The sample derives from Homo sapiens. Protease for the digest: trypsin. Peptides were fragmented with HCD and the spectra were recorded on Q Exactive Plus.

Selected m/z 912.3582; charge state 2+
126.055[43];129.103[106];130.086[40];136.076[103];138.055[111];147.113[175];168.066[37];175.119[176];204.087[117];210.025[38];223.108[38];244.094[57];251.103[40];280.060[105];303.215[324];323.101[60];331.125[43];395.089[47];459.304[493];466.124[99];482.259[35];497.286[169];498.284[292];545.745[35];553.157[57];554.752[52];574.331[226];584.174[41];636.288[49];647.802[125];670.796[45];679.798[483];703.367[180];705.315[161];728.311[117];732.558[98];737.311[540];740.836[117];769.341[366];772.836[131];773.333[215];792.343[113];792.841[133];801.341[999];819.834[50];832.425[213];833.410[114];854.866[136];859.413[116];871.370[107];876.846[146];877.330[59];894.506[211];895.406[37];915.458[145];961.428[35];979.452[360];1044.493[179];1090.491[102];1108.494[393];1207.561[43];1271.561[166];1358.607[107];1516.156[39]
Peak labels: y1 at 147.11, y2 at 303.22, y4 at 459.30, y5 at 574.33, y7 at 832.43, y8 at 979.45, y9 at 1108.49, y9^2 at 554.75, y10 at 1271.56, y10^2 at 636.29, y11^2 at 679.80, y12^2 at 737.31, y13^2 at 772.84, y14^2 at 801.34, y15^2 at 876.85, b3 at 280.06, b5 at 466.12, b6 at 553.16, y1-18 at 129.10, y1-17 at 130.09, y8-64 at 915.46, y9-64 at 1044.49, y9-18 at 1090.49, y9-18^2 at 545.75, y10-64 at 1207.56, y11-64^2 at 647.80, y11-18^2 at 670.80, y12-64^2 at 705.32, y12-18^2 at 728.31, y13-64^2 at 740.84, y14-64^2 at 769.34, y14-18^2 at 792.34, SY-28 internal at 223.11, GAD internal at 244.09, SY internal at 251.10, GADS internal at 331.13, C(+47.98)GAD internal at 395.09, imm. Y at 136.08, y13^2+i at 773.33, y14-18^2+i at 792.84
First choice: AC(+47.98)GADSYEM(+15.99)EEDGVRK (very likely, 90%)
Mods: trioxidation on C2 and oxidation on M9
Error: +1.8 ppm
Matched intensity: 75%
Backbone bonds with an ion: 13 of 15
Protein match: Epidermal growth factor receptor (EGFR, P00533)
Location: 310-325
Residues whose order the peaks leave open: G13-V14